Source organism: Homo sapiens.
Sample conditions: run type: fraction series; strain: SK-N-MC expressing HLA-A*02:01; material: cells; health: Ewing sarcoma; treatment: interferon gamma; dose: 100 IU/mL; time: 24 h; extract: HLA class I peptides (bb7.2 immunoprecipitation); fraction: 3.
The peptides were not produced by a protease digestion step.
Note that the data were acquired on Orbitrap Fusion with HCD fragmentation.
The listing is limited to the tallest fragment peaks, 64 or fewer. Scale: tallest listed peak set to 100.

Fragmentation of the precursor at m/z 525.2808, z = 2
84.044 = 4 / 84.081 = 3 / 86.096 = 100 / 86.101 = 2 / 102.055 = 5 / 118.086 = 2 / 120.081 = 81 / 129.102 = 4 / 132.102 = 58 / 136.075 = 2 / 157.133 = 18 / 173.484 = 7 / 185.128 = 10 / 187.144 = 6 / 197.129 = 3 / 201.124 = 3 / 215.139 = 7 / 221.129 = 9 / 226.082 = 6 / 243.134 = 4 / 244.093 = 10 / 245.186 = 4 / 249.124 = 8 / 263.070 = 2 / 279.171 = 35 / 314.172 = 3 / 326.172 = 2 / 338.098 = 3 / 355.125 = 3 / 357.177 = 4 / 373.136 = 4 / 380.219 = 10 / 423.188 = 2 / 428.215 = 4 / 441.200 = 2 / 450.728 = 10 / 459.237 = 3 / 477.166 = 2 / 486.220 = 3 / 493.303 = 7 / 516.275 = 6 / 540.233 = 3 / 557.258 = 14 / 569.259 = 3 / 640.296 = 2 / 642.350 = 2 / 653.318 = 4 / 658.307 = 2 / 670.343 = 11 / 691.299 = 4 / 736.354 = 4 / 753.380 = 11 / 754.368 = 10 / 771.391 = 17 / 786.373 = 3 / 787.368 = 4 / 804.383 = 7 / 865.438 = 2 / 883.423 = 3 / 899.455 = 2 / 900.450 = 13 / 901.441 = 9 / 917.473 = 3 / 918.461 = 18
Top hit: ALENELTFL - 99%
Theoretical neutral mass: 1048.5441 Da; Matched intensity: 85%; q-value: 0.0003; From protein: Mitochondrial fission regulator 2 (MTFR2, Q6P444); Position in protein: 144-152; Protein's organism: Homo sapiens; Measured neutral mass: 1048.547 Da; Order taken from the database: A1-L2
Interpreted peaks: [(84.044, "immonium E-H2O"), (86.096, "immonium L/I"), (102.055, "immonium E"), (120.081, "immonium F"), (132.102, "y1"), (157.133, "a2"), (185.128, "b2"), (187.144, "LT-CO internal"), (197.129, "LT-H2O internal"), (215.139, "LT internal"), (221.129, "TF-CO internal"), (226.082, "EN-H2O internal"), (243.134, "LE internal"), (244.093, "EN internal"), (249.124, "TF internal"), (279.171, "y2"), (314.172, "b3"), (355.125, "ENE-H2O internal"), (357.177, "LEN internal"), (373.136, "ENE internal"), (380.219, "y3"), (428.215, "b4"), (486.220, "LENE internal"), (493.303, "y4"), (516.275, "p-H2O^2"), (540.233, "b5-NH3"), (557.258, "b5"), (642.350, "a6"), (653.318, "b6-NH3"), (670.343, "b6"), (753.380, "b7-H2O"), (754.368, "b7-NH3"), (771.391, "b7"), (865.438, "y7"), (900.450, "b8-H2O"), (901.441, "b8-NH3"), (918.461, "b8")]